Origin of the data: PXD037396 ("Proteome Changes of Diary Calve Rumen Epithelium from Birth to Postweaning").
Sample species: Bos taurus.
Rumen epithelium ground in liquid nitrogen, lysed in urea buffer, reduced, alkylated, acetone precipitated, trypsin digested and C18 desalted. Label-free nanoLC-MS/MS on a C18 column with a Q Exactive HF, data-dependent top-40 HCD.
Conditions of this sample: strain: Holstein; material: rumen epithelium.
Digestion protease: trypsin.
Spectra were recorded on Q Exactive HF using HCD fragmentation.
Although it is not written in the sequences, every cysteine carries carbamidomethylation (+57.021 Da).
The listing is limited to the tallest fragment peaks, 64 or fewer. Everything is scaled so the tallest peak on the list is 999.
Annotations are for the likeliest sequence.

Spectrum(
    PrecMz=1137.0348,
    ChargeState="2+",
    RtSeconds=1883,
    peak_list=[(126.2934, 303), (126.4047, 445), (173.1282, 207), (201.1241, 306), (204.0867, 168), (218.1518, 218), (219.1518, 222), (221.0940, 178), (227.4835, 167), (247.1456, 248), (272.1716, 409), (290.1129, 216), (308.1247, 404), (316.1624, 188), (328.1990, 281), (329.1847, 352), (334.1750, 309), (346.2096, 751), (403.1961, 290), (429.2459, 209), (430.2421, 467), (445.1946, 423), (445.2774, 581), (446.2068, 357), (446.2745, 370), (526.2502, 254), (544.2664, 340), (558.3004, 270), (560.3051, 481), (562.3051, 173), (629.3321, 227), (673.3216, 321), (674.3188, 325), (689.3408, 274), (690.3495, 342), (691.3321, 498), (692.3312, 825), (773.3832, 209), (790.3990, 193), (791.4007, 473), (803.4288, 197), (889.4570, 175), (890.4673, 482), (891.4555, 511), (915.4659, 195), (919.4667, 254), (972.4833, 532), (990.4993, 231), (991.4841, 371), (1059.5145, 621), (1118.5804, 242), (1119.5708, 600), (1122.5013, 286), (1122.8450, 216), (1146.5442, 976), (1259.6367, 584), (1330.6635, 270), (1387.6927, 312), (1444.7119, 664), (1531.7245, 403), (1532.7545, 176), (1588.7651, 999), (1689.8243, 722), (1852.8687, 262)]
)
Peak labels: b2 221.09 | y2 272.17 | b3-H2O 290.11 | b3 308.12 | b4-H2O 403.20 | y4 430.24 | y5 558.30 | y6 629.33 | y9 915.47 | y10 972.48 | y11 1059.51 | y12 1146.54 | y13 1259.64 | y14 1330.66 | y15 1387.69 | y16 1444.71 | y17 1531.72 | y18 1588.77 | y19 1689.82 | y20 1852.87
First choice: GYSLYTGSGGALSSGGTQAQSAPR (99%)
Modified residues: none
Molecular formula: C95H149N29O36
Matched intensity: 38%
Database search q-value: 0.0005
Protein's organism: Bos taurus
Neutral mass: 2272.055 Da
Stretches of unproven order: G1-Y2, G16-Q18, S21-A22, P23-R24